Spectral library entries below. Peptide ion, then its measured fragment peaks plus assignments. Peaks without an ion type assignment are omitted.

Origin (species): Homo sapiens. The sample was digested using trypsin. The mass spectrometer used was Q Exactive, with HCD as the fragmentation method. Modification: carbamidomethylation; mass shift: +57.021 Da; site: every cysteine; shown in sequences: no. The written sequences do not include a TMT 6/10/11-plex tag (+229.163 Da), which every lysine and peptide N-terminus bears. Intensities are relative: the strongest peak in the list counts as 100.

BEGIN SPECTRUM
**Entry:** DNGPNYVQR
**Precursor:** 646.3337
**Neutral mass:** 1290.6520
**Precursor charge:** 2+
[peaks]
136.076 : 44 = immonium Y
158.092 : 20 = y1-NH3
175.119 : 92 = y1
230.170 : 58 = tag ion
269.124 : 10 = internal NGP
286.151 : 20 = y2-NH3
345.197 : 49 = b1
375.166 : 8 = internal PNY
431.245 : 9 = a2
459.239 : 23 = b2
488.268 : 7 = a3
516.261 : 43 = b3
565.310 : 7 = y4
637.326 : 7 = precursor-H2O++
637.818 : 11 = precursor-NH3++
727.357 : 100 = b5
833.425 : 10 = y7
862.427 : 39 = a6
890.420 : 84 = b6
930.446 : 10 = y8-NH3
947.472 : 68 = y8
989.488 : 26 = b7
END SPECTRUM
Confidence in the match: 99%

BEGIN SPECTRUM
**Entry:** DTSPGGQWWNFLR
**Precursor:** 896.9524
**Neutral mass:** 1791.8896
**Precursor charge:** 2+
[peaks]
120.081 : 20 = immonium F
158.092 : 11 = y1-NH3
159.092 : 50 = immonium W
175.119 : 40 = y1
230.170 : 100 = tag ion
288.203 : 6 = y2
340.161 : 10 = internal PGGQ
345.197 : 51 = b1
418.249 : 18 = a2
446.244 : 21 = b2
505.281 : 11 = a3
533.277 : 22 = b3
872.431 : 34 = b7
1058.512 : 16 = b8
1260.626 : 32 = y10
1261.632 : 32 = y10 13C
1347.663 : 5 = y11
1448.705 : 23 = y12
END SPECTRUM
Confidence in the match: 99%